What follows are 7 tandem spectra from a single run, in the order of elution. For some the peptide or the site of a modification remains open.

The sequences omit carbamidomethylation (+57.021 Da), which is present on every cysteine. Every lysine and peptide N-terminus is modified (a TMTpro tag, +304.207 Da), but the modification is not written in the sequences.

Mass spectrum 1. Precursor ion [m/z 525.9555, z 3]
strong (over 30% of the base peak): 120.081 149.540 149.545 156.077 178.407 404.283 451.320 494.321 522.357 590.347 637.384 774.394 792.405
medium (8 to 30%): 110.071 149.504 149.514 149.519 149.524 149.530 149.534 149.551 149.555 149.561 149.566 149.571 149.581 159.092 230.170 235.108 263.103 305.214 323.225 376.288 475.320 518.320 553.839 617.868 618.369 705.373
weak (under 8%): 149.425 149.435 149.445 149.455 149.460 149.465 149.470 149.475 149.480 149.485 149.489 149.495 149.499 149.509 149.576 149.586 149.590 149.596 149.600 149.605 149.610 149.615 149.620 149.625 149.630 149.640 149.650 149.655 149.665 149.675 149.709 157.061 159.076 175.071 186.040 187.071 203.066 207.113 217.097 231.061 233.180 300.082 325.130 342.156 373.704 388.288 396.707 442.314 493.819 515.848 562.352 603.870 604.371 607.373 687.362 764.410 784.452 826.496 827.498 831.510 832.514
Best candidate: VADN[+0.9840]SFDAK (prob. 99%)
Mods: deamidation on N4; Intensity explained: 39%; Backbone bonds with an ion: 8 of 8; Protein's organism: Homo sapiens
Identified fragments:
* 120.081 = imm F
* 305.214 = cleaved tag
* 376.288 = a1
* 404.283 = b1
* 451.320 = y1
* 475.320 = b2
* 522.357 = y2
* 562.352 = a3
* 590.347 = b3
* 637.384 = y3
* 687.362 = b4-18
* 705.373 = b4
* 764.410 = a5
* 774.394 = b5-18
* 784.452 = y4
* 792.405 = b5

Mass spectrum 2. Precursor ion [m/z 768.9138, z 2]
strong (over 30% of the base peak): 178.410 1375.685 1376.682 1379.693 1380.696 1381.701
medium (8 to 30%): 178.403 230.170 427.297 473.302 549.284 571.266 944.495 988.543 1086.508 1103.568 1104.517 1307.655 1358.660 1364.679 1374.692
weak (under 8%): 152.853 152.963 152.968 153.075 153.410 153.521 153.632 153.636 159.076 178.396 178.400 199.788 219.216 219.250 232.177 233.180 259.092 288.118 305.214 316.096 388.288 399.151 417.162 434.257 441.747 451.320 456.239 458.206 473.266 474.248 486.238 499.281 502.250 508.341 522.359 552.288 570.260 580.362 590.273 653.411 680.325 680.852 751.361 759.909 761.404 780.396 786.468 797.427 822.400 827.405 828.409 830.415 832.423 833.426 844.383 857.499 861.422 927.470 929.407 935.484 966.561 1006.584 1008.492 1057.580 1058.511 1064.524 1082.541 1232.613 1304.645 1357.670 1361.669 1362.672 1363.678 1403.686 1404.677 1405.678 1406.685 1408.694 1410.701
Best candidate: EDMAALEK, carrying a sodium ion in place of a proton (+21.982 Da) at an undetermined site (prob. 40%)
Identified fragments:
* 305.214 = cleaved tag
* 434.257 = b1
* 451.320 = y1
* 549.284 = b2
* 552.288 = y7^2+
* 680.325 = b3
* 751.361 = b4
* 759.909 = parent-18^2+
* 786.468 = y4
* 822.400 = b5
* 857.499 = y5
* 935.484 = b6
* 988.543 = y6
* 1058.511 = a7
* 1086.508 = b7
* 1103.568 = y7

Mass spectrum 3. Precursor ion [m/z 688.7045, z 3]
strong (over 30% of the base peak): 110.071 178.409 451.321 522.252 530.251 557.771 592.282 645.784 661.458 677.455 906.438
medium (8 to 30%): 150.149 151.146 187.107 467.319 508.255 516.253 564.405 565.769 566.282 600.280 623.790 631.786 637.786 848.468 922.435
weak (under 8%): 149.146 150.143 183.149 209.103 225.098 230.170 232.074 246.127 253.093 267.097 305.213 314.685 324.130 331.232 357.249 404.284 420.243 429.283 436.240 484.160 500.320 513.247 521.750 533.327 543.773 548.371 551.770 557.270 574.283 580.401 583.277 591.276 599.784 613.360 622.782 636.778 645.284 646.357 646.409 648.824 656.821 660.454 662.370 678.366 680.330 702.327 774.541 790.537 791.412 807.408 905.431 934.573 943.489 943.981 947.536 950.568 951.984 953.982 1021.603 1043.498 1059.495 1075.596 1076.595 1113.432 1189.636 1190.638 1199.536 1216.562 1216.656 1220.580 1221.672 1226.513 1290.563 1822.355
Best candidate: DLEEDH[+15.9949]ACIPIK (prob. 55%)
Identified fragments:
* 110.071 = imm H
* 305.213 = cleaved tag
* 331.232 = y3^2+
* 420.243 = b1
* 451.321 = y1
* 530.251 = b6^2+
* 533.327 = b2
* 564.405 = y2
* 565.769 = b7^2+
* 636.778 = b8-18^2+
* 645.784 = b8^2+
* 661.458 = y3
* 662.370 = b3
* 702.327 = b9^2+
* 774.541 = y4
* 791.412 = b4
* 906.438 = b5
* 934.573 = y5
* 1059.495 = b6
* 1290.563 = b8

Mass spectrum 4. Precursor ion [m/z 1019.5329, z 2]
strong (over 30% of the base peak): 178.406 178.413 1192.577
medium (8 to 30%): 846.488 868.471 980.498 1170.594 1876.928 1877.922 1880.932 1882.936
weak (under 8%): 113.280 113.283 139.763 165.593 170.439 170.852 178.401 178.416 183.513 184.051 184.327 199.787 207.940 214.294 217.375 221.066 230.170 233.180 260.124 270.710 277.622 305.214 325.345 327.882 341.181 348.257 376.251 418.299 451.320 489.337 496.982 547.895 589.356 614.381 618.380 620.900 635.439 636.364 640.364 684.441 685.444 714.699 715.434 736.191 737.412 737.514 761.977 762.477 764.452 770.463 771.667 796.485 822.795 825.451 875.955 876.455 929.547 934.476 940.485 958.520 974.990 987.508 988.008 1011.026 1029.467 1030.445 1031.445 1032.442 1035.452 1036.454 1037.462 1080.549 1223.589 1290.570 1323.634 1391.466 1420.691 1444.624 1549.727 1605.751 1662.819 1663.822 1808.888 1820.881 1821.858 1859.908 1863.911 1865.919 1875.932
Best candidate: ALELDPDNETYK with a sodium ion in place of a proton (+21.982 Da) (unlocalised) (prob. 90%)
Protein's organism: Homo sapiens
Identified fragments:
* 305.214 = cleaved tag
* 348.257 = a1
* 376.251 = b1
* 451.320 = y1
* 489.337 = b2
* 614.381 = y2
* 618.380 = b3
* 715.434 = y3
* 846.488 = b5
* 958.520 = y5
* 1011.026 = parent-17^2+
* 1080.549 = b7
* 1192.577 = y7
* 1290.570 = y8-17
* 1323.634 = b9
* 1420.691 = y9
* 1549.727 = y10
* 1662.819 = y11
* 1663.822 = y11 iso1

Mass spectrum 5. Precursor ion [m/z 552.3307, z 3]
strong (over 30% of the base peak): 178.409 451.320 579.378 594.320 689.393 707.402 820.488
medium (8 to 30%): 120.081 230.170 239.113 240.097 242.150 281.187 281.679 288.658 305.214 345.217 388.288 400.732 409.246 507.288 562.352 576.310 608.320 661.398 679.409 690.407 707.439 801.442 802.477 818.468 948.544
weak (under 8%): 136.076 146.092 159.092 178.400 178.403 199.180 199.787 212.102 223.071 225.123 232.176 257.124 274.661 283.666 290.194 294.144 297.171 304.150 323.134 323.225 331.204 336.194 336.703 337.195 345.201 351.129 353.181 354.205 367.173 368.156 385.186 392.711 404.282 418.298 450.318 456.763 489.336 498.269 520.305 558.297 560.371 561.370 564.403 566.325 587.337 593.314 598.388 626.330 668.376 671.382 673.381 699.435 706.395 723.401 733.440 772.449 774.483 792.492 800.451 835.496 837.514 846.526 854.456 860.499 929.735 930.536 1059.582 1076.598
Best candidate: W[+15.9949]SLLQQQK (prob. 90%)
Mods: oxidation on W1; Intensity explained: 62%; Backbone bonds with an ion: 7 of 7; Protein's organism: Homo sapiens
Identified fragments:
* 159.092 = imm W
* 242.150 = int LQ
* 257.124 = int QQ
* 281.679 = y2-17^2+
* 290.194 = y2^2+
* 305.214 = cleaved tag
* 385.186 = int QQQ
* 451.320 = y1
* 498.269 = int LQQQ
* 507.288 = b1
* 561.370 = y2-18
* 562.352 = y2-17
* 566.325 = a2
* 576.310 = b2-18
* 579.378 = y2
* 594.320 = b2
* 679.409 = a3
* 689.393 = b3-18
* 690.407 = y3-17
* 707.402 = b3
* 707.439 = y3
* 792.492 = a4
* 802.477 = b4-18
* 818.468 = y4-17
* 820.488 = b4
* 835.496 = y4
* 930.536 = b5-18
* 948.544 = b5
* 1059.582 = b6-17
* 1076.598 = b6

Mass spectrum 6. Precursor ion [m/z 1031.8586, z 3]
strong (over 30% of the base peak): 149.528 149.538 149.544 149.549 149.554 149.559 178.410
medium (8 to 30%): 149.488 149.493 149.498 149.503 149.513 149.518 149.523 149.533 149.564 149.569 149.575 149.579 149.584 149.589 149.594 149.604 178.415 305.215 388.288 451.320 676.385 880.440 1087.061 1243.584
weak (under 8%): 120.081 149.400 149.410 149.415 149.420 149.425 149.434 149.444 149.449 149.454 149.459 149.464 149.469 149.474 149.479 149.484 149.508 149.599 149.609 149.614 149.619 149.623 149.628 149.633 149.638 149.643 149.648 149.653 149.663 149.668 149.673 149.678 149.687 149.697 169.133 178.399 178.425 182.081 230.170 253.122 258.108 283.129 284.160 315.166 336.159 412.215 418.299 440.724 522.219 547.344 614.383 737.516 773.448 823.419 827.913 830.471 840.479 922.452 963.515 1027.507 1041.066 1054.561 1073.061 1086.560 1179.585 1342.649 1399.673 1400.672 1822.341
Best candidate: LEEM[+15.9949]GFTDVGPENKPVSVQETY (prob. 90%)
Mods: oxidation on M4; Intensity explained: 13%; Backbone bonds with an ion: 12 of 21; Protein's organism: Homo sapiens
Identified fragments:
* 120.081 = imm F
* 182.081 = y1
* 283.129 = y2
* 305.215 = cleaved tag
* 418.299 = b1
* 522.219 = y4-18
* 547.344 = b2
* 676.385 = b3
* 823.419 = b4
* 880.440 = b5
* 922.452 = y8
* 963.515 = b6-64
* 1027.507 = b6
* 1086.560 = b14^2+
* 1087.061 = b14^2+ iso1
* 1179.585 = b8-64
* 1243.584 = b8
* 1342.649 = b9
* 1399.673 = b10
* 1400.672 = b10 iso1

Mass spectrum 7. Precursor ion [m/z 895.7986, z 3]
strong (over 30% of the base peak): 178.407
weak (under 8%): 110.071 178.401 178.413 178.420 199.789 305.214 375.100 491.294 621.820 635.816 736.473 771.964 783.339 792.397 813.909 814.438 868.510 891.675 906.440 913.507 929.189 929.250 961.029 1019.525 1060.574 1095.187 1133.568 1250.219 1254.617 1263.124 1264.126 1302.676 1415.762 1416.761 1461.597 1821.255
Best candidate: WWDNLNHLNQFVD[-18.0106]HEK (prob. 25%); or WWDNLNHLNQFVDHE[-18.0106]K (prob. 15%)
Localization is not certain.
Identified fragments for the leading candidate:
* 110.071 = imm H
* 305.214 = cleaved tag
* 491.294 = b1
* 635.816 = b7^2+
* 792.397 = b3
* 814.438 = y4
* 906.440 = b4
* 913.507 = y5
* 1019.525 = b5
* 1060.574 = y6
* 1133.568 = b6
* 1302.676 = y8
* 1415.762 = y9
* 1416.761 = y9 iso1

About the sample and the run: Species: Homo sapiens. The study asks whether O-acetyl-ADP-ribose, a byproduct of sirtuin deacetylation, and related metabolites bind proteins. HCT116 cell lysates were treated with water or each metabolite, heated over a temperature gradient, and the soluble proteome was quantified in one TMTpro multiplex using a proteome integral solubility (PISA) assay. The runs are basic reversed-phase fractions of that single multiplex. Experimental condition: strain: HCT116; material: cell lysate; extract: soluble fraction after 48-58 °C heat gradient; multiplexed treatments: water control, O-acetyl-ADP-ribose, ADP-ribose, nicotinamide, NAD, AMP (1 mM each). For digestion, trypsin was used. Measured on Orbitrap Fusion Lumos (HCD).